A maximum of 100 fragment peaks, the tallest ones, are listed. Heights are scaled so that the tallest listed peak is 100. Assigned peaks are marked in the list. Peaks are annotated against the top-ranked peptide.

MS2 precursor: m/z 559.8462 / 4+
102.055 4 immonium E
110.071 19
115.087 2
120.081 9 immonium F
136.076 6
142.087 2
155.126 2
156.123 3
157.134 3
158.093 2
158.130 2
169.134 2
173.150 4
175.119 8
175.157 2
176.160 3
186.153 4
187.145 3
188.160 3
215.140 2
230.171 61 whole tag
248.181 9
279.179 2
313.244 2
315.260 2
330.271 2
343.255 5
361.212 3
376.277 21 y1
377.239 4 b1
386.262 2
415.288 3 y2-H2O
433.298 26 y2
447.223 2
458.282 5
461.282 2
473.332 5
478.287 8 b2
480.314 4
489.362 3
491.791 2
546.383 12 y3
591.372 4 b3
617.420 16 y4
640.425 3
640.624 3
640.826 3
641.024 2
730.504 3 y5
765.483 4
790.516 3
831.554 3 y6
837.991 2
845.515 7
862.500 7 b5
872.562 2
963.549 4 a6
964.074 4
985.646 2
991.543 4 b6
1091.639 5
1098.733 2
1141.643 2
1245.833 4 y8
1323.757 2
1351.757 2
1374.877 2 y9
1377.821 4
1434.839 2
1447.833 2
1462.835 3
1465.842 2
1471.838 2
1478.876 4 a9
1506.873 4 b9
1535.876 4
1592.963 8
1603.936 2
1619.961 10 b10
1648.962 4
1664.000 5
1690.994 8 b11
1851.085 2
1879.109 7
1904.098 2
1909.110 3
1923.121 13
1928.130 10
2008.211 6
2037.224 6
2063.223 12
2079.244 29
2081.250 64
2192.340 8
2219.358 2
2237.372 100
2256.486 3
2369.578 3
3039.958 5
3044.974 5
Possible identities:
1. [+229.1629]-FTLRDEGK[+229.1629]TIAIGK[+229.1629], very high
Mods: a TMT 6/10/11-plex tag on the N-terminus, a TMT 6/10/11-plex tag on K8 and a TMT 6/10/11-plex tag on K14 | Chemical formula: C93[13C]12H177N22[15N]3O27 | Calculated monoisotopic mass: 2235.3559 Da | Precursor mass error: -0.1 ppm | Bonds covered: 11 of 13 | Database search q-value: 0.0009 | Observed mass: 2235.356 Da

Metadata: Taxon: Homo sapiens. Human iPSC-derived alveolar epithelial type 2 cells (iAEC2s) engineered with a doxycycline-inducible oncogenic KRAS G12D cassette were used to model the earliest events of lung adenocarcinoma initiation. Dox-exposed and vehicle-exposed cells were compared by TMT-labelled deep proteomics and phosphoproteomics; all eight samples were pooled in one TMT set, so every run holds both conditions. Conditions of this sample: strain: iPSC line with NKX2-1 GFP and SFTPC tdTomato reporters; material: iPSC-derived alveolar epithelial type 2 cells; genotype: doxycycline-inducible KRAS G12D in AAVS1; extract: whole proteome; tmt mix: doxycycline vs vehicle. Enzymatic digestion was performed using trypsin. Measured on Q Exactive HF-X. These are deconvoluted peaks, so an ion of higher charge, the precursor included, can appear at its 1+ m/z.